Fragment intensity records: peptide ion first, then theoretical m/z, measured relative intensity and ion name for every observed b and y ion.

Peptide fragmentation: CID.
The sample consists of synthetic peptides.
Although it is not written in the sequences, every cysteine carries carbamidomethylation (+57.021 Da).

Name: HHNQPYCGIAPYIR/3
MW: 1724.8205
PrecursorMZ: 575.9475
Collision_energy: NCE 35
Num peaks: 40
175.119 18 y1
195.088 8 b3(2+)
226.137 15 y3(2+)
259.117 19 b4(2+)
274.663 127 y4(2+)
275.125 127 b2
288.203 25 y2
307.643 67 b5(2+)
310.182 83 y5(2+)
366.724 28 y6(2+)
389.168 225 b3
389.175 225 b6(2+)
395.235 26 y7(2+)
451.266 72 y3
469.190 529 b7(2+)
475.250 196 y8(2+)
497.701 637 b8(2+)
517.227 319 b4
548.319 868 y4
554.243 999 b9(2+)
556.781 133 y9(2+)
589.762 642 b10(2+)
605.308 378 y10(2+)
614.279 19 b5
619.356 739 y5
638.288 26 b11(2+)
719.820 25 b12(2+)
726.359 63 y12(2+)
732.440 245 y6
776.362 51 b13(2+)
777.343 183 b6
789.462 418 y7
794.888 18 y13(2+)
937.373 22 b7
949.492 292 y8
994.395 41 b8
1107.479 32 b9
1112.556 10 y9
1178.516 32 b10
1209.609 7 y10

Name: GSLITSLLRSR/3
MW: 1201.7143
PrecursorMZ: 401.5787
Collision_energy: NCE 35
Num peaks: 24
145.061 32 b2
175.119 13 y1
258.145 54 b3
262.151 4 y2
266.172 10 y4(2+)
322.714 15 y5(2+)
366.230 122 y6(2+)
371.229 89 b4
416.754 824 y7(2+)
471.293 3 b9(2+)
472.277 25 b5
473.296 999 y8(2+)
514.809 5 b10(2+)
529.838 647 y9(2+)
559.309 4 b6
573.354 5 y10(2+)
644.420 1 y5
672.393 1 b7
731.452 1 y6
785.477 1 b8
832.500 1 y7
941.578 1 b9
945.584 1 y8
1058.668 1 y9

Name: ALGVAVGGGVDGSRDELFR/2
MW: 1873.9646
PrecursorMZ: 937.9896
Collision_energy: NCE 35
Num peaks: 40
322.187 18 y2
341.218 14 b4
412.255 59 b5
435.271 120 y3
511.324 80 b6
564.314 445 y4
568.345 17 b7
597.299 19 y10(2+)
625.367 41 b8
625.810 41 y11(2+)
654.321 35 y12(2+)
656.336 8 b15(2+)
679.341 77 y5
682.388 69 b9
682.831 69 y13(2+)
720.857 5 b16(2+)
732.365 35 y14(2+)
767.884 38 y15(2+)
777.400 26 b17(2+)
781.457 75 b10
835.442 21 y6
845.929 87 y17(2+)
896.484 256 b11
902.471 25 y18(2+)
922.474 37 y7
953.505 4 b12
979.496 999 y8
1040.537 4 b13
1094.522 21 y9
1193.591 3 y10
1196.638 45 b14
1250.612 9 y11
1307.634 10 y12
1311.665 465 b15
1364.655 19 y13
1440.708 166 b16
1463.724 5 y14
1534.761 8 y15
1553.792 23 b17
1700.860 92 b18

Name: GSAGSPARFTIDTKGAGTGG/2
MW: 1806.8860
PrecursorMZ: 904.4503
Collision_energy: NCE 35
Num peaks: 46
273.119 12 b4
291.130 1 y4
360.151 12 b5
362.167 7 y5
419.188 59 y6
438.725 2 y10(2+)
457.204 7 b6
489.249 5 y11(2+)
523.275 5 b11(2+)
528.241 9 b7
547.283 59 y7
562.783 2 y12(2+)
580.788 9 b12(2+)
631.312 57 b13(2+)
648.331 569 y8
676.352 13 y14(2+)
684.342 44 b8
695.360 22 b14(2+)
723.870 140 b15(2+)
724.878 82 y15(2+)
759.389 224 b16(2+)
763.358 105 y9
768.394 14 y16(2+)
787.900 44 b17(2+)
796.905 48 y17(2+)
831.411 60 b9
832.424 46 y18(2+)
838.424 73 b18(2+)
866.934 64 b19(2+)
875.940 53 y19(2+)
876.442 53 y10
932.458 82 b10
977.490 16 y11
1045.542 294 b11
1124.558 31 y12
1160.569 999 b12
1261.617 164 b13
1280.659 23 y13
1351.696 8 y14
1389.712 290 b14
1446.734 19 b15
1448.749 40 y15
1517.771 5 b16
1535.781 4 y16
1574.792 5 b17
1592.803 2 y17

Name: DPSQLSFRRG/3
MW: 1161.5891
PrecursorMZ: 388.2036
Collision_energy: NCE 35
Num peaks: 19
116.574 1 y2(2+)
194.624 2 y3(2+)
213.087 110 b2
232.140 2 y2
300.119 20 b3
311.675 11 y5(2+)
428.178 10 b4
432.246 206 y7(2+)
466.235 5 b8(2+)
475.762 999 y8(2+)
524.288 93 y9(2+)
535.310 3 y4
541.262 6 b5
622.342 1 y5
628.294 5 b6
735.426 1 y6
775.362 1 b7
863.485 1 y7
931.463 1 b8

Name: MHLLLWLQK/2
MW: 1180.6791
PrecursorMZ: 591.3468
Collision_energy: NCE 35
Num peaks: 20
248.141 28 b4(2+)
269.107 543 b2
275.171 31 y2
344.213 29 y5(2+)
382.191 386 b3
388.255 118 y3
454.265 9 b7(2+)
457.297 24 y7(2+)
495.275 220 b4
518.294 50 b8(2+)
525.827 305 y8(2+)
574.335 740 y4
608.359 177 b5
687.419 275 y5
794.438 121 b6
800.503 533 y6
907.522 96 b7
913.587 999 y7
1035.581 137 b8
1050.646 38 y8